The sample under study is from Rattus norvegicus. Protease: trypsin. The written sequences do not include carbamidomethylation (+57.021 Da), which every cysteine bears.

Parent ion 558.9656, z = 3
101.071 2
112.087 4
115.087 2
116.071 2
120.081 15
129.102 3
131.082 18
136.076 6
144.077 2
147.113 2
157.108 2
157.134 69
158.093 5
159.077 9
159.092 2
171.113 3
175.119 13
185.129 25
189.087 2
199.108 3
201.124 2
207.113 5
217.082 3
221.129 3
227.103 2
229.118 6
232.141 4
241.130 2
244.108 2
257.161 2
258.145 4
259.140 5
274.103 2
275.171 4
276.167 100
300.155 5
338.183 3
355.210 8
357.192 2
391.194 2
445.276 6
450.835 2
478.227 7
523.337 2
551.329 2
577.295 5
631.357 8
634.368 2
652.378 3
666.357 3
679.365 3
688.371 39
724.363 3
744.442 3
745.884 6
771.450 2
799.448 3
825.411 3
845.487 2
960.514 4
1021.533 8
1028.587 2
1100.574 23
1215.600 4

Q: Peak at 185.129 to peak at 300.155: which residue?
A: The spacing comes out at 115.026. That corresponds to aspartate (D), residue mass 115.027.

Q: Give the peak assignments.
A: 112.087 -> imm R-NH3, 120.081 -> imm F, 157.108 -> y1-H2O+, 157.134 -> a2+, 158.093 -> y1-NH3+, 171.113 -> PT-CO internal, 175.119 -> y1+, 185.129 -> b2+, 189.087 -> N[Deamidated]T-CO internal, 199.108 -> PT internal, 201.124 -> VT internal, 217.082 -> N[Deamidated]T internal, 229.118 -> LD internal, 259.140 -> y2-NH3+, 276.167 -> y2+, 300.155 -> b3+, 355.210 -> PTR internal, 391.194 -> y3+, 478.227 -> y4+, 551.329 -> PTRPV internal, 577.295 -> y5+, 652.378 -> PTRPVT internal, 679.365 -> y12-H2O++, 688.371 -> y12++, 724.363 -> y6+, 745.884 -> y13++, 825.411 -> y7+, 1021.533 -> y9+

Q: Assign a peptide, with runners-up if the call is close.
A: ALDPTRPVTFVSN[Deamidated]TR
How sure: 0.99

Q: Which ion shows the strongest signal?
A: The peak at m/z 276.167 is y2+: the last 2 residues (TR), charge 1+.

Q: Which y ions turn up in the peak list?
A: y1, y2, y3, y4, y5, y6, y7, y9, y12 and y13.